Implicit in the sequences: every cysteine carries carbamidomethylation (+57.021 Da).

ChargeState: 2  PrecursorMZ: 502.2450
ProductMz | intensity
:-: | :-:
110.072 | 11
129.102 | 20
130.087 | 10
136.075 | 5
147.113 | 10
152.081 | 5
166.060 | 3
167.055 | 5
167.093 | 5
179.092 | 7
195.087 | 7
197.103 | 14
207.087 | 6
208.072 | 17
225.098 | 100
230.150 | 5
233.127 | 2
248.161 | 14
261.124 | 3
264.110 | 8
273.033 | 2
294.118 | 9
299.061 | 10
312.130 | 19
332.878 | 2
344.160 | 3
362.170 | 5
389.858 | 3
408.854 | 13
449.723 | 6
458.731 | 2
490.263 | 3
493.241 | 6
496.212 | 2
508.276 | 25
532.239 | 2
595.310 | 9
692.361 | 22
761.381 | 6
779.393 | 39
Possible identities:
* SHSPSPYTK: 0.99
PTMs: none | Molecular formula: C44H66N12O15 | Explained intensity: 80% | Bond coverage: 7 of 8 | Source protein: Spermatogenesis-associated protein 6 (SPATA6, Q9NWH7) | Residues the ladder does not order: P6-Y7
Peak assignments:
225.098  b2
779.393  y7
508.276  y4
692.361  y6
129.102  y1-18
312.130  b3
197.103  a2
248.161  y2
110.072  imm(H)
130.087  y1-17
147.113  y1
595.310  y5
294.118  b3-18
493.241  precursor-18(2+)
761.381  y7-18
449.723  y8-18(2+)
207.087  b2-18
136.075  imm(Y)
362.170  internal PYT
230.150  y2-18
344.160  internal PYT-18
261.124  internal PY
490.263  y4-18
496.212  b5
458.731  y8(2+)
233.127  internal PY-28

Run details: Sample origin: Homo sapiens. Recorded for this sample: material: ejaculated spermatozoa. Enzyme: trypsin. MS2 fragmentation method: HCD.